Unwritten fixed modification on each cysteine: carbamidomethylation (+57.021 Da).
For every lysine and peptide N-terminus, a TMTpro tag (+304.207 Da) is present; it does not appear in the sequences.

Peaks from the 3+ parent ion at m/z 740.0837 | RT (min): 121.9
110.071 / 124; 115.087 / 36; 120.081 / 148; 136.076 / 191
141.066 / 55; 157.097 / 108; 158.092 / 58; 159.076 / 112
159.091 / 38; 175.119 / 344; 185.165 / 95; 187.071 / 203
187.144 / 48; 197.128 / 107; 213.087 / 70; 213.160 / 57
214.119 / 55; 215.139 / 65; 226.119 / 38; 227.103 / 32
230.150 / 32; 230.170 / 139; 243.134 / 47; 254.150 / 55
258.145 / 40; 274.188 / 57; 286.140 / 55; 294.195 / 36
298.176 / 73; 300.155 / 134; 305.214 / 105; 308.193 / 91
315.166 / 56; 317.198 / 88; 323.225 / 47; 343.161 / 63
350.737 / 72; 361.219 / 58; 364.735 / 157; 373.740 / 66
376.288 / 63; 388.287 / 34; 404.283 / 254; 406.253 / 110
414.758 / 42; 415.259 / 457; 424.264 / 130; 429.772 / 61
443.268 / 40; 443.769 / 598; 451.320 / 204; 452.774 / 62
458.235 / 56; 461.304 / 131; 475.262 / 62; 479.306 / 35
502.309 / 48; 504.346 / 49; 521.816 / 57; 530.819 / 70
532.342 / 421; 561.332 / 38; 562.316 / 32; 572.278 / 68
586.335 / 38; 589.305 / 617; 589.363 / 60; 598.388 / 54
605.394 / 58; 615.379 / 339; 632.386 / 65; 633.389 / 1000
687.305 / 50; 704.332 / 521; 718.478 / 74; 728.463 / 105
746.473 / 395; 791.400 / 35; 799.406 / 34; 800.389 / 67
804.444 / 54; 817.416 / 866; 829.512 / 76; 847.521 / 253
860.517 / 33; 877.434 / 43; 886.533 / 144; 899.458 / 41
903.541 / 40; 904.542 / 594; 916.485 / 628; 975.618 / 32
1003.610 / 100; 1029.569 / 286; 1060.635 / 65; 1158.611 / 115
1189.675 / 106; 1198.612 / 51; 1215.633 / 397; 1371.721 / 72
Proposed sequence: VGATLTGVGELVLDNNSVR
Match confidence: confident, 99%
Also possible: none found
Molecular formula: C89[13C]7H165N25[15N]2O32; Precursor mass error: +0.1 ppm; Share of listed intensity explained: 72%; Backbone bonds with an ion: 18 of 18; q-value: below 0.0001; Protein match: Mitochondrial ubiquitin ligase activator of NFKB 1 (MUL1, Q969V5); Protein positions: 191-209; Species: Homo sapiens; Residues the ladder does not order: none
Annotation: {"175.119": "y1", "274.188": "y2", "361.219": "y3", "475.262": "y4", "589.305": "y5", "704.332": "y6", "817.416": "y7", "916.485": "y8", "1029.569": "y9", "1158.611": "y10", "1215.633": "y11", "1371.721": "y13", "404.283": "b1", "461.304": "b2", "532.342": "b3", "633.389": "b4", "746.473": "b5", "847.521": "b6", "904.542": "b7", "1003.610": "b8", "1060.635": "b9", "1189.675": "b10", "158.092": "y1-NH3", "458.235": "y4-NH3", "572.278": "y5-NH3", "687.305": "y6-NH3", "799.406": "y7-H2O", "800.389": "y7-NH3", "899.458": "y8-NH3", "1198.612": "y11-NH3", "615.379": "b4-H2O", "728.463": "b5-H2O", "829.512": "b6-H2O", "886.533": "b7-H2O", "376.288": "a1", "504.346": "a3", "605.394": "a4", "718.478": "a5", "975.618": "a8", "141.066": "int(TG-H2O)", "157.097": "int(GV)", "159.076": "int(TG)", "185.165": "int(LV-CO)", "187.071": "int(GE)", "187.144": "int(TL-CO)", "197.128": "int(TL-H2O)", "213.160": "int(LV)", "214.119": "int(GVG)", "215.139": "int(TL)", "243.134": "int(EL)", "258.145": "int(TGV)", "286.140": "int(VGE)", "300.155": "int(GEL)", "315.166": "int(TGVG)", "343.161": "int(LDN)", "305.214": "intact tag"}

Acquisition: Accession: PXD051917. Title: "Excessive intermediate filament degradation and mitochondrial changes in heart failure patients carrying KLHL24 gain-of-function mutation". Sample: Homo sapiens. Protease used: trypsin. Fragmentation: HCD; instrument: Orbitrap Exploris 480.